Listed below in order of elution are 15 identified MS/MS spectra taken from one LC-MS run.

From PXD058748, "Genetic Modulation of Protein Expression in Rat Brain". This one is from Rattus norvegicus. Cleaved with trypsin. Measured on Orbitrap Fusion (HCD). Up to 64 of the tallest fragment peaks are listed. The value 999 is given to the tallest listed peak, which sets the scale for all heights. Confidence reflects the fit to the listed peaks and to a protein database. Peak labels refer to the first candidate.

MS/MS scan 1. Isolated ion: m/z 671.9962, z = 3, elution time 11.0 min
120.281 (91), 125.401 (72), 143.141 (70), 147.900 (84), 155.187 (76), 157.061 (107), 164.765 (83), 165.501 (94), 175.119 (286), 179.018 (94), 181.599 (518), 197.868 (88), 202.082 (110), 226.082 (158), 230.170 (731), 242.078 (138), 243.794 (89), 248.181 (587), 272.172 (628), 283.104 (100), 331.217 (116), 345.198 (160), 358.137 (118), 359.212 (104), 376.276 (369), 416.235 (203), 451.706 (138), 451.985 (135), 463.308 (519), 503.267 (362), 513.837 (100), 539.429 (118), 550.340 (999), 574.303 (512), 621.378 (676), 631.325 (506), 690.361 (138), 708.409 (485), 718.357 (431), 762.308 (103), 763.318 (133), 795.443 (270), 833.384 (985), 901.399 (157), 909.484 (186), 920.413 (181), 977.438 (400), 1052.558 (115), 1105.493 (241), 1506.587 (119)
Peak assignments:
  376.276 y1 +K[TMT6plex]
  463.308 y2 +S
  550.340 y3 +S
  621.378 y4 +A
  708.409 y5 +S
  795.443 y6 +S
  909.484 y7 +N
  359.212 b1 +[TMT6plex]-E
  416.235 b2 +G
  503.267 b3 +S
  574.303 b4 +A
  631.325 b5 +G
  718.357 b6 +S
  833.384 b7 +D
  920.413 b8 +S
  977.438 b9 +G
  1105.493 b10 +Q
  331.217 a1
  690.361 a6
  202.082 NS internal
  230.170 intact tag
Leading candidate: [TMT6plex]-EGSAGSDSGQNSSASSK[TMT6plex]
Probability: 99%
Alternative assignments: -
Formula: C73[13C]8H134N22[15N]2O35; Measured neutral mass: 2012.967 Da; Order taken from the database: none

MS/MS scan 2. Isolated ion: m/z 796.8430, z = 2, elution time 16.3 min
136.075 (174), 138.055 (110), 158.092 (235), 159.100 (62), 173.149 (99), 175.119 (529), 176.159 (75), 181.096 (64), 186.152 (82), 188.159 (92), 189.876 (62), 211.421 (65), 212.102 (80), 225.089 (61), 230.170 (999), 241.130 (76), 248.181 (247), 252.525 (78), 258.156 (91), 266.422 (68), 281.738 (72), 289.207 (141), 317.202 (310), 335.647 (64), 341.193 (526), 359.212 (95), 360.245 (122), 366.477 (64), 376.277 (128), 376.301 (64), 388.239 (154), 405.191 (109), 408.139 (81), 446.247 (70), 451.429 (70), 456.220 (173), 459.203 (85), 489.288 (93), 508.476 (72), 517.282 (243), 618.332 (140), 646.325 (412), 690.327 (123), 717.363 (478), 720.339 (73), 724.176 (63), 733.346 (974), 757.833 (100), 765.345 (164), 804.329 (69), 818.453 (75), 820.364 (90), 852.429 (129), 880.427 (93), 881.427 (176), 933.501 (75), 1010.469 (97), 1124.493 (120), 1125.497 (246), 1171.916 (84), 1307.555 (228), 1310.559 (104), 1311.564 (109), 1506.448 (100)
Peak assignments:
  175.119 y1 +R
  317.202 b1 +[TMT6plex]-S
  388.239 b2 +A
  517.282 b3 +E
  646.325 b4 +E
  717.363 b5 +A
  880.427 b6 +Y
  1124.493 b8 +ED
  158.092 y1-NH3
  258.156 y2-CH4SO
  405.191 y3-CH4SO
  289.207 a1
  360.245 a2
  489.288 a3
  618.332 a4
  852.429 a6
  408.139 YED internal
  136.075 imm Y
  230.170 intact tag
Leading candidate: [TMT6plex]-SAEEAYEDM[Oxidation]M[Oxidation]R
Probability: 99%
Alternative assignments: -
Formula: C61[13C]4H102N15[15N]O26S2; Measured neutral mass: 1591.671 Da; Order taken from the database: E7-D8

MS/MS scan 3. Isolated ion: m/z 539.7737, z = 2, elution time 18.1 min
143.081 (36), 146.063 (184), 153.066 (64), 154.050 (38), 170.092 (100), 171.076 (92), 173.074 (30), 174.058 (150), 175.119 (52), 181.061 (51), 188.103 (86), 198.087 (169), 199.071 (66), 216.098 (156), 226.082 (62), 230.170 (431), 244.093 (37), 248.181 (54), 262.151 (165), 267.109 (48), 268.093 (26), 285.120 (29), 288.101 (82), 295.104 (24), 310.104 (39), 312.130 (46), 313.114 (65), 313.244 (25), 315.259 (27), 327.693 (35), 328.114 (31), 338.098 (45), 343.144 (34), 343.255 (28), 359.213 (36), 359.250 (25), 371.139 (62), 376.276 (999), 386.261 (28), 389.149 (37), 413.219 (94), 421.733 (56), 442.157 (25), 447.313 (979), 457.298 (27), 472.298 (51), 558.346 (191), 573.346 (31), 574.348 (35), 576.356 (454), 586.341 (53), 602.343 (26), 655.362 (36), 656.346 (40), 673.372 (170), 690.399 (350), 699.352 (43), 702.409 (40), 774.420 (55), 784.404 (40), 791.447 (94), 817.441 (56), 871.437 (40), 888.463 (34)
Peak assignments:
  376.276 y1 +K[TMT6plex]
  447.313 y2 +A
  576.356 y3 +E
  690.399 y4 +N
  791.447 y5 +T
  174.058 b1 +[Acetyl]-M
  288.101 b2 +N
  389.149 b3 +T
  359.250 y1-NH3
  558.346 y3-H2O
  673.372 y4-NH3
  774.420 y5-NH3
  888.463 y6-NH3
  371.139 b3-H2O
  146.063 a1
  188.103 NT-CO internal
  198.087 NT-H2O internal
  216.098 NT internal
  226.082 NE-H2O internal
  244.093 NE internal
  230.170 intact tag
Leading candidate: [Acetyl]-MNTNEAK[TMT6plex]
Probability: 99%
Alternative assignments: -
Formula: C41[13C]4H76N11[15N]O16S; Measured neutral mass: 1077.533 Da; Order taken from the database: none

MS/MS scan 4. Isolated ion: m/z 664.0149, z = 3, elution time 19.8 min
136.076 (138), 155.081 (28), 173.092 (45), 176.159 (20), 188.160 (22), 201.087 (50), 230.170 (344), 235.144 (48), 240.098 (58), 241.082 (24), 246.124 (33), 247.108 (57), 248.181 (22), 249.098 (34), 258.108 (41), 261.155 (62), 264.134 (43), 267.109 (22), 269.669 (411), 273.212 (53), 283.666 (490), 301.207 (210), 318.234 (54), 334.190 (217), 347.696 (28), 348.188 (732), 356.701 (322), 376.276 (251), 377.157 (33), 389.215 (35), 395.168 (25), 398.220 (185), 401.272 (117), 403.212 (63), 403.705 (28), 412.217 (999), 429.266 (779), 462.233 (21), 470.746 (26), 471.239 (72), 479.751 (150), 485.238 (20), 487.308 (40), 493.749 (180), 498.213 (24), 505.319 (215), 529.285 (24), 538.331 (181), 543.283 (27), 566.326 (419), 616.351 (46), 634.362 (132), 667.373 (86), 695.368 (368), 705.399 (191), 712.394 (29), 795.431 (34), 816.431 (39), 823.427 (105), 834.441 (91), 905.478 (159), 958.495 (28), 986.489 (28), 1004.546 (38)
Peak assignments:
  376.276 y1 +K[TMT6plex]
  505.319 y2 +E
  634.362 y3 +E
  705.399 y4 +A
  834.441 y5 +E
  905.478 y6 +A
  1004.546 y7 +V
  301.207 b1 +[TMT6plex]-A
  429.266 b2 +Q
  566.326 b3 +H
  283.666 b3^2
  695.368 b4 +E
  348.188 b4^2
  823.427 b5 +Q
  412.217 b5^2
  986.489 b6 +Y
  493.749 b6^2
  543.283 b7^2 +V
  487.308 y2-H2O
  616.351 y3-H2O
  816.431 y5-H2O
  403.212 b5-H2O^2
  403.705 b5-NH3^2
  485.238 b6-NH3^2
  273.212 a1
  401.272 a2
  538.331 a3
  667.373 a4
  795.431 a5
  958.495 a6
  173.092 AE-CO internal
  201.087 AE internal
  240.098 EQ-H2O internal
  249.098 HE-H2O internal
  258.108 EQ internal
  267.109 HE internal
  377.157 QHE-H2O internal
  395.168 QHE internal
  462.233 QYVA internal
  136.076 imm Y
  230.170 intact tag
Leading candidate: [TMT6plex]-AQHEQYVAEAEEK[TMT6plex]
Probability: 99%
Alternative assignments: -
Formula: C81[13C]8H138N20[15N]2O29; Measured neutral mass: 1989.023 Da; Order taken from the database: none

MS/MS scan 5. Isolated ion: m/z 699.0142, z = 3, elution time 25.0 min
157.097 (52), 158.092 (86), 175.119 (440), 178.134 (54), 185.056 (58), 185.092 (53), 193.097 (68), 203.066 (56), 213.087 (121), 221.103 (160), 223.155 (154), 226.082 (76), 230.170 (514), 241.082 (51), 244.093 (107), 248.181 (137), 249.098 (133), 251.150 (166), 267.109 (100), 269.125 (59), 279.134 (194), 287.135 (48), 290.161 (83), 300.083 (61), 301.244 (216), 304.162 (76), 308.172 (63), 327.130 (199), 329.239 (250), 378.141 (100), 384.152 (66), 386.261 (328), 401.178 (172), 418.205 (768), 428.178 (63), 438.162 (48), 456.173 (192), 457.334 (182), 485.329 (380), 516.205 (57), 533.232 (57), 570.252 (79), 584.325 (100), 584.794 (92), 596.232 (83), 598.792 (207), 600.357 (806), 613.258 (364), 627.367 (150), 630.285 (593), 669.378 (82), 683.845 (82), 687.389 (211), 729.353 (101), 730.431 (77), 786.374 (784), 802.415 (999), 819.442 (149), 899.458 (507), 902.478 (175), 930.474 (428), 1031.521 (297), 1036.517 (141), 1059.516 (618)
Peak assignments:
  175.119 y1 +R
  304.162 y2 +E
  418.205 y3 +N
  533.232 y4 +D
  630.285 y5 +P
  729.353 y6 +V
  786.374 y7 +G
  899.458 y8 +L
  1036.517 y9 +H
  329.239 b1 +[TMT6plex]-V
  386.261 b2 +G
  485.329 b3 +V
  600.357 b4 +D
  687.389 b5 +S
  802.415 b6 +D
  930.474 b7 +Q
  1059.516 b8 +E
  598.792 b9^2 +H
  683.845 b11^2 +LG
  158.092 y1-NH3
  287.135 y2-NH3
  401.178 y3-NH3
  516.205 y4-NH3
  613.258 y5-NH3
  669.378 b5-H2O
  301.244 a1
  457.334 a3
  902.478 a7
  1031.521 a8
  157.097 GV internal
  185.056 DS-H2O internal
  185.092 PD-CO internal
  203.066 DS internal
  213.087 PD internal
  223.155 HL-CO internal
  244.093 DQ internal
  249.098 EH-H2O internal
  251.150 HL internal
  267.109 EH internal
  308.172 HLG internal
  327.130 PDN internal
  456.173 PDNE internal
  230.170 intact tag
Leading candidate: [TMT6plex]-VGVDSDQEHLGVPDNER
Probability: 99%
Alternative assignments: -
Formula: C84[13C]4H140N25[15N]O33; Measured neutral mass: 2094.021 Da; Order taken from the database: none

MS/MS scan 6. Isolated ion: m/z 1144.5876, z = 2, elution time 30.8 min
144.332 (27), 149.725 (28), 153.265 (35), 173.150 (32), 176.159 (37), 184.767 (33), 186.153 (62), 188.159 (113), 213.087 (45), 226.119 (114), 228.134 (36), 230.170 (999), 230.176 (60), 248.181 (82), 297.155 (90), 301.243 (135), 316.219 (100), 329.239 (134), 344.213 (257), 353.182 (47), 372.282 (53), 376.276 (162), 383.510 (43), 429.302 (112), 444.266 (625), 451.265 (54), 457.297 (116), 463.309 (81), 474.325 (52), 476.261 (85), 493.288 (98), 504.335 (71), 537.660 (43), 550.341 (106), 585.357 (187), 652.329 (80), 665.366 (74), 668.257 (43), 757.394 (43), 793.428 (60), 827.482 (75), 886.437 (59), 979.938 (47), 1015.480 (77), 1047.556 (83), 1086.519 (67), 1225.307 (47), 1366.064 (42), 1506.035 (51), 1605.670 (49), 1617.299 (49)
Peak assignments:
  376.276 y1 +K[TMT6plex]
  463.309 y2 +S
  550.341 y3 +S
  665.366 y4 +D
  793.428 y5 +Q
  329.239 b1 +[TMT6plex]-V
  444.266 b2 +D
  757.394 b5 +PES
  886.437 b6 +E
  1015.480 b7 +E
  1086.519 b8 +A
  301.243 a1
  297.155 APQ internal
  230.170 intact tag
Leading candidate: [TMT6plex]-VDPESEEAPQALQDSSK[TMT6plex]
Probability: 99%
Alternative assignments: -
Formula: C91[13C]8H160N22[15N]2O37; Measured neutral mass: 2287.161 Da; Order taken from the database: P3-S5, P9-L12

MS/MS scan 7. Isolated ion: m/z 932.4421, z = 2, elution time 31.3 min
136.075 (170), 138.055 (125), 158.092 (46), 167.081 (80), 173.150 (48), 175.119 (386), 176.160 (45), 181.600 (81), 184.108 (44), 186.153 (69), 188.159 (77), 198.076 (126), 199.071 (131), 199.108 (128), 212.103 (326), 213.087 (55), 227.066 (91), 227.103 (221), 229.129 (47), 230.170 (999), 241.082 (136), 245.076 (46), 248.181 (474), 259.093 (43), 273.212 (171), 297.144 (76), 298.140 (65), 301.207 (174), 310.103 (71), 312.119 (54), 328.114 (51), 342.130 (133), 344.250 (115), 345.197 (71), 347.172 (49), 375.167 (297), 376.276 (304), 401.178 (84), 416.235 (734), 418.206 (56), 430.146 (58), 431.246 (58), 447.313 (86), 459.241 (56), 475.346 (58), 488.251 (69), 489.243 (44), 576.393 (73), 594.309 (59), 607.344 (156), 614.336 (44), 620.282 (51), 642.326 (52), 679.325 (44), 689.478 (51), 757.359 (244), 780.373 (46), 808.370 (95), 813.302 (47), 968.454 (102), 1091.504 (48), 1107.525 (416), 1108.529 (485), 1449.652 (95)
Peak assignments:
  175.119 y1 +R
  418.206 y3 +NE
  489.243 y4 +A
  620.282 y5 +M
  1107.525 y9
  301.207 b1 +[TMT6plex]-A
  416.235 b2 +D
  642.326 b4 +PE
  757.359 b5 +D
  968.454 b7 +PN
  158.092 y1-NH3
  401.178 y3-NH3
  273.212 a1
  614.336 a4
  342.130 DPE internal
  375.167 PNY internal
  488.251 PNYL internal
  136.075 imm Y
  230.170 intact tag
  1108.529 y9 M+1
Leading candidate: [TMT6plex]-ADPEDPNYLMANER
Probability: 99%
Alternative assignments: -
Formula: C76[13C]4H123N20[15N]O28S; Measured neutral mass: 1862.870 Da; Order taken from the database: P3-E4, P6-N7, Y8-L9, N12-E13

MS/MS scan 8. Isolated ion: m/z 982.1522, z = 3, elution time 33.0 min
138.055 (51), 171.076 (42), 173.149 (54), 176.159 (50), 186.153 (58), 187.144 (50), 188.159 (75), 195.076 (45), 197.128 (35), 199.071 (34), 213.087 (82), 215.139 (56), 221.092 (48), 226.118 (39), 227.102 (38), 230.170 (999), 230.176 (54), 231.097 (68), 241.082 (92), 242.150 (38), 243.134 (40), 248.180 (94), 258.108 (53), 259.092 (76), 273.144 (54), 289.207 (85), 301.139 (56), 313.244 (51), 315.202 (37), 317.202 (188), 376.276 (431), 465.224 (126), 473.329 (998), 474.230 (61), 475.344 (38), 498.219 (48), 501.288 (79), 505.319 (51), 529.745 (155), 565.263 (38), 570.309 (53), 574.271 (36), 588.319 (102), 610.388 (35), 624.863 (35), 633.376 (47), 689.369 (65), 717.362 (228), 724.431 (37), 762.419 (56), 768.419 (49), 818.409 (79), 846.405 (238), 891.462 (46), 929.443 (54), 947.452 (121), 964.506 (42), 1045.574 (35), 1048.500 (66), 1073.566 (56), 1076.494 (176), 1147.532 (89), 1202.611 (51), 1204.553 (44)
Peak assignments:
  376.276 y1 +K[TMT6plex]
  473.329 y2 +P
  610.388 y3 +H
  724.431 y4 +N
  317.202 b1 +[TMT6plex]-S
  501.288 b3 +PS
  588.319 b4 +S
  717.362 b5 +E
  846.405 b6 +E
  947.452 b7 +T
  1076.494 b8 +E
  1147.532 b9 +A
  1204.553 b10 +G
  964.506 y6-NH3
  570.309 b4-H2O
  929.443 b7-H2O
  289.207 a1
  689.369 a5
  818.409 a6
  1048.500 a8
  187.144 TL-CO internal
  197.128 TL-H2O internal
  213.087 ET-H2O internal
  215.139 TL internal
  231.097 ET internal
  241.082 EE-H2O internal
  242.150 LQ internal
  243.134 LE internal
  258.108 QE internal
  259.092 EE internal
  230.170 intact tag
Leading candidate: [TMT6plex]-SPSSEETEAGSSTLEELQENHPK[TMT6plex]
Probability: 99%
Alternative assignments: -
Formula: C117[13C]8H200N30[15N]2O49; Measured neutral mass: 2943.435 Da; Order taken from the database: P2-S3, S11-E19

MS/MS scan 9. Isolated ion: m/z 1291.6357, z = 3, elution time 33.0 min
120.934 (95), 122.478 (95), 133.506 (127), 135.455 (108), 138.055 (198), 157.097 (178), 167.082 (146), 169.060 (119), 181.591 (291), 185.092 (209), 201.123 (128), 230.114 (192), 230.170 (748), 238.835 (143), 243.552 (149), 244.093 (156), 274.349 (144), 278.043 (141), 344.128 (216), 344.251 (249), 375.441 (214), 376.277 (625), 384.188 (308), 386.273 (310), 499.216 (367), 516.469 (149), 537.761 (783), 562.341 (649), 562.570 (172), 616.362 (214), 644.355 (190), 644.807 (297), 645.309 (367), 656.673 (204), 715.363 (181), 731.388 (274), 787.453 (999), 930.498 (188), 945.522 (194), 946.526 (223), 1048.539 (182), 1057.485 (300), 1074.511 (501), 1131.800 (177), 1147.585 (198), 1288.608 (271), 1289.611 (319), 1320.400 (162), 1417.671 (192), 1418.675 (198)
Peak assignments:
  376.277 y1 +K[TMT6plex]
  562.341 y3 +GE
  787.453 y5 +PQ
  945.522 y7 +GT
  1147.585 y9 +SD
  386.273 b1 +[TMT6plex]-R
  644.355 b3 +EE
  731.388 b4 +S
  1074.511 b7 +PMD
  537.761 b7^2
  1288.608 b9 +VD
  644.807 b9^2
  1057.485 b7-NH3
  616.362 a3
  157.097 SP-CO internal
  167.082 SP-H2O internal
  185.092 SP internal
  201.123 SI internal
  230.114 TQ internal
  244.093 DQ internal
  344.128 PMD internal
  384.188 PSAQ internal
  499.216 PSAQD internal
  230.170 intact tag
  645.309 b9^2 M+1
  946.526 y7 M+1
  1289.611 b9 M+1
Leading candidate: [TMT6plex]-REESPMDVDQPSPSAQDTQSIVVSDGTPQGEK[TMT6plex]
Probability: 90%
Alternative assignments: -
Formula: C155[13C]8H264N42[15N]2O62S; Measured neutral mass: 3871.885 Da; Order taken from the database: P5-D7, V8-D9, Q10-V23, S24-D25, G26-T27, P28-Q29, G30-E31

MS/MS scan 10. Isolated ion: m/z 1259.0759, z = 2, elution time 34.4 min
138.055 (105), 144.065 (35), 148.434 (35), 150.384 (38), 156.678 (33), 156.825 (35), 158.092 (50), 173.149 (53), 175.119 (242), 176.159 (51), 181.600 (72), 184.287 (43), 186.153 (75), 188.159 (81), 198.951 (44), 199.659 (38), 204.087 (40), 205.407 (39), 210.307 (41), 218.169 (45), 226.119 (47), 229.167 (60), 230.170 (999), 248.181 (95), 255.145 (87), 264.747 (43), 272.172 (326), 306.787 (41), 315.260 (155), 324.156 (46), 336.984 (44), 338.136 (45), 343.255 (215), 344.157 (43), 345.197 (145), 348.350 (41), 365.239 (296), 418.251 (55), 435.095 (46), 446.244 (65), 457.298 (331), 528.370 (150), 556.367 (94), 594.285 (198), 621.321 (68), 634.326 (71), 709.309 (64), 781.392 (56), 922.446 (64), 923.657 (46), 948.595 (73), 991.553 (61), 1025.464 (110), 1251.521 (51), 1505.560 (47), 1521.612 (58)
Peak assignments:
  175.119 y1 +R
  594.285 y6
  709.309 y7 +D
  345.197 b1 +[TMT6plex]-D
  446.244 b2 +T
  634.326 b4 +TS
  781.392 b5 +F
  1025.464 b7 +ED
  158.092 y1-NH3
  418.251 a2
  230.170 intact tag
Leading candidate: [TMT6plex]-DTTSFEDVSPQGISDDSSTGSR
Probability: 90%
Alternative assignments: -
Formula: C99[13C]4H162N27[15N]O45; Measured neutral mass: 2516.137 Da; Order taken from the database: T3-S4, E6-D7, V8-D15, S17-S21

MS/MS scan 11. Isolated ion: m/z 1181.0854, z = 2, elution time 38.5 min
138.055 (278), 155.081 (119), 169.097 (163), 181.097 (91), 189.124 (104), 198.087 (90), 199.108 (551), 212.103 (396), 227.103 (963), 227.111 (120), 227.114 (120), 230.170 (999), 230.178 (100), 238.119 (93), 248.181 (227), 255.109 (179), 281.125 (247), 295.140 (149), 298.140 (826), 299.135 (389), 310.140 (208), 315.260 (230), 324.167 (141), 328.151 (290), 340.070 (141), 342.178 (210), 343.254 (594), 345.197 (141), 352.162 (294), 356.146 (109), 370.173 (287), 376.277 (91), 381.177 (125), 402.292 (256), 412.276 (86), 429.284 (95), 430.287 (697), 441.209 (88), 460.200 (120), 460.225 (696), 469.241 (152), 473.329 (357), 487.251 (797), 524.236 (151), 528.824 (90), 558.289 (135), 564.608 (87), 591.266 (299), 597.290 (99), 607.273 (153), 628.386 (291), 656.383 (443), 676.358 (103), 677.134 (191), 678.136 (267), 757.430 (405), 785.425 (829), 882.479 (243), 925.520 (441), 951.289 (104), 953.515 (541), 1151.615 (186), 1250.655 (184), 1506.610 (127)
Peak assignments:
  189.124 y2 +AV
  487.251 y6
  558.289 y7 +A
  343.254 b1 +[TMT6plex]-L
  430.287 b2 +S
  656.383 b4 +PE
  785.425 b5 +E
  882.479 b6 +P
  953.515 b7 +A
  1250.655 b10 +PEA
  469.241 y6-H2O
  412.276 b2-H2O
  315.260 a1
  402.292 a2
  628.386 a4
  757.430 a5
  925.520 a7
  212.103 PGG internal
  298.140 EPA internal
  299.135 PGGS internal
  310.140 PET-H2O internal
  328.151 PET internal
  356.146 PEE internal
  370.173 PGGSA internal
  524.236 PEEPA internal
  230.170 intact tag
Leading candidate: [TMT6plex]-LSPEEPAPEAPETPEAPGGSAV
Probability: 90%
Alternative assignments: -
Formula: C100[13C]4H162N23[15N]O38; Measured neutral mass: 2360.156 Da; Order taken from the database: P3-E4, P8-A10, P11-E15, P17-S20, A21-V22

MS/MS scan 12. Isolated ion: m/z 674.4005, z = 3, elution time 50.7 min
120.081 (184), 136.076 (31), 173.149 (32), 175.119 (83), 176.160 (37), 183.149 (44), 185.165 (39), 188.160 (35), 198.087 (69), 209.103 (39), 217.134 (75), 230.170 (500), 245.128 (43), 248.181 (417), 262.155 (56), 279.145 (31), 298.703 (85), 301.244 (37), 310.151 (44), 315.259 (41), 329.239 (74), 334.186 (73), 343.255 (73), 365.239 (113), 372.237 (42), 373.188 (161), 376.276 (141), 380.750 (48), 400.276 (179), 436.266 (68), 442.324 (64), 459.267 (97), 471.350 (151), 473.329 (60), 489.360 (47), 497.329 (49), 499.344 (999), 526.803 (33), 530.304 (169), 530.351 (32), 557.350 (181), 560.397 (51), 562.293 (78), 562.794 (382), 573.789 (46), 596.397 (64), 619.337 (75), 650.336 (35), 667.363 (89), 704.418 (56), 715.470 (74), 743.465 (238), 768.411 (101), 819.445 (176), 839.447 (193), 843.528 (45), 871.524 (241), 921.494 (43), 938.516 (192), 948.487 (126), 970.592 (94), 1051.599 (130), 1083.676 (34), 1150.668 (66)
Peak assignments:
  175.119 y1 +R
  459.267 y4 +GLN
  530.304 y5 +A
  667.363 y6 +H
  334.186 y6^2
  768.411 y7 +T
  839.447 y8 +A
  938.516 y9 +V
  1051.599 y10 +L
  1150.668 y11 +V
  343.255 b1 +[TMT6plex]-L
  400.276 b2 +G
  499.344 b3 +V
  596.397 b4 +P
  743.465 b5 +F
  871.524 b6 +Q
  970.592 b7 +V
  1083.676 b8 +L
  650.336 y6-NH3
  921.494 y9-NH3
  315.259 a1
  471.350 a3
  715.470 a5
  843.528 a6
  209.103 HA internal
  217.134 PF-CO internal
  245.128 PF internal
  310.151 ATH internal
  373.188 PFQ internal
  120.081 imm F
  230.170 intact tag
Leading candidate: [TMT6plex]-LGVPFQVLVATHAGLNR
Probability: 99%
Alternative assignments: -
Formula: C90[13C]4H154N25[15N]O23; Measured neutral mass: 2020.180 Da; Order taken from the database: G14-N16

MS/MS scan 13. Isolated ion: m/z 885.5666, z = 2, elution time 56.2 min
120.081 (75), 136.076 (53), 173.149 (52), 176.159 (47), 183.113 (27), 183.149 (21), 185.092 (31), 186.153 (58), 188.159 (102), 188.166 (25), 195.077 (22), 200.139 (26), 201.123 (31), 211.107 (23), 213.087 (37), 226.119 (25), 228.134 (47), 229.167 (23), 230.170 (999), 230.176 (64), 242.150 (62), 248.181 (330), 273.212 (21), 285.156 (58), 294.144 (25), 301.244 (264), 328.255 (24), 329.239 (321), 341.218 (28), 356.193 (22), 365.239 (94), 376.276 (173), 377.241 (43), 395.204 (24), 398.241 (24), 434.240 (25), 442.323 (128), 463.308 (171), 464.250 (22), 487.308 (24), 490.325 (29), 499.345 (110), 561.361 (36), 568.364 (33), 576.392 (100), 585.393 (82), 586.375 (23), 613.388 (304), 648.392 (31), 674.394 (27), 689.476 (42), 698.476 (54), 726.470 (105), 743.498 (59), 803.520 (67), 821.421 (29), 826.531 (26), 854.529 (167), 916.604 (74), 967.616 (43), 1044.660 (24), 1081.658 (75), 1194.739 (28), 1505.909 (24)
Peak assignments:
  376.276 y1 +K[TMT6plex]
  463.308 y2 +S
  576.392 y3 +L
  689.476 y4 +L
  803.520 y5 +N
  916.604 y6 +L
  1044.660 y7 +Q
  329.239 b1 +[TMT6plex]-V
  442.323 b2 +L
  499.345 b3 +G
  613.388 b4 +N
  726.470 b5 +L
  854.529 b6 +Q
  967.616 b7 +L
  1081.658 b8 +N
  1194.739 b9 +L
  301.244 a1
  585.393 a4
  698.476 a5
  826.531 a6
  183.113 LS-H2O internal
  200.139 NL-CO internal
  201.123 LS internal
  228.134 NL internal
  242.150 LQ internal
  285.156 LGN internal
  341.218 LNL internal
  356.193 NLQ internal
  398.241 LGNL internal
  230.170 intact tag
Leading candidate: [TMT6plex]-VLGNLQLNLLSK[TMT6plex]
Probability: 99%
Alternative assignments: -
Formula: C75[13C]8H146N18[15N]2O21; Measured neutral mass: 1769.119 Da; Order taken from the database: none

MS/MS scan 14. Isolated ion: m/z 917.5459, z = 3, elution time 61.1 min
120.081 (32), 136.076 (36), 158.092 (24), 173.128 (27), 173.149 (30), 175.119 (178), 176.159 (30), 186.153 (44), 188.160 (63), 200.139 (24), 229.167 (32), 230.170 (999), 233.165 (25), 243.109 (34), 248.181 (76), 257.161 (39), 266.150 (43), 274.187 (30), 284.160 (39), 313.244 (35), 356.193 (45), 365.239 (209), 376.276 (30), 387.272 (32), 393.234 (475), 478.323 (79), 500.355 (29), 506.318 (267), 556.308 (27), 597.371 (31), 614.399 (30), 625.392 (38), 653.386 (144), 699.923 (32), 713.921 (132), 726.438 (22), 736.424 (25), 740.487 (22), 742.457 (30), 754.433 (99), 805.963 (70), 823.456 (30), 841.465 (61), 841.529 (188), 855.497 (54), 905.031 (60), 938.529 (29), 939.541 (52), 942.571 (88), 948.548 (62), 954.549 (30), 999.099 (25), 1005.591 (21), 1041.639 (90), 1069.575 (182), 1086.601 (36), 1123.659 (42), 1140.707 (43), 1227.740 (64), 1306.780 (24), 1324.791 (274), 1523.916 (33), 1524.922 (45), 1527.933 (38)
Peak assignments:
  175.119 y1 +R
  274.187 y2 +V
  387.272 y3 +I
  500.355 y4 +L
  614.399 y5 +N
  742.457 y6 +Q
  942.571 y8 +SL
  1041.639 y9 +V
  1140.707 y10 +V
  1227.740 y11 +S
  1324.791 y12 +P
  841.529 y13^2 +K[TMT6plex]
  999.099 y16^2 +SLD
  393.234 b1 +[TMT6plex]-Y
  506.318 b2 +I
  653.386 b3 +F
  754.433 b4 +T
  841.465 b5 +S
  954.549 b6 +L
  1069.575 b7 +D
  713.921 b8^2 +K[TMT6plex]
  805.963 b10^2 +PS
  855.497 b11^2 +V
  905.031 b12^2 +V
  948.548 b13^2 +S
  158.092 y1-NH3
  257.161 y2-NH3
  597.371 y5-NH3
  1306.780 y12-H2O
  736.424 b4-H2O
  823.456 b5-H2O
  939.541 b13-H2O^2
  365.239 a1
  478.323 a2
  625.392 a3
  726.438 a4
  243.109 QN internal
  266.150 PSV-H2O internal
  284.160 PSV internal
  356.193 LQN internal
  120.081 imm F
  136.076 imm Y
  230.170 intact tag
Leading candidate: [TMT6plex]-YIFTSLDK[TMT6plex]PSVVSLQNLIVR
Probability: 99%
Alternative assignments: -
Formula: C122[13C]8H214N28[15N]2O34; Measured neutral mass: 2749.616 Da; Order taken from the database: none

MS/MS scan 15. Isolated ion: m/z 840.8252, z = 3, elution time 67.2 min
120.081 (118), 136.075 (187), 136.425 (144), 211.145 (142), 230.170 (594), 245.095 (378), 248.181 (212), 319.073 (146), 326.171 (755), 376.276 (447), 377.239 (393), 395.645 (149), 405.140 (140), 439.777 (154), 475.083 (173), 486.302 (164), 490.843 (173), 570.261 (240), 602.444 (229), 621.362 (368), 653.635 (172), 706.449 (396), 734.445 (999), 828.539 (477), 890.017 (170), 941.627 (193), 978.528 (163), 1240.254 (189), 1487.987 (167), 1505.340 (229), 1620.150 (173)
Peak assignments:
  376.276 y1 +K[TMT6plex]
  602.444 y3 +LL
  828.539 y5 +PE
  941.627 y6 +L
  377.239 b1 +[TMT6plex]-F
  621.362 b3 +PF
  734.445 b4 +I
  978.528 b6 +PM[Oxidation]
  706.449 a4
  211.145 IP internal
  245.095 PM[Oxidation] internal
  326.171 PLD internal
  570.261 PM[Oxidation]PLD internal
  120.081 imm F
  136.075 imm Y
  230.170 intact tag
Leading candidate: [TMT6plex]-FPFIPM[Oxidation]PLDYILPELLK[TMT6plex]
Probability: 99%
Alternative assignments: -
Formula: C119[13C]8H196N20[15N]2O28S; Measured neutral mass: 2519.454 Da; Order taken from the database: P2-F3, P5-M6, P7-I11, P13-E14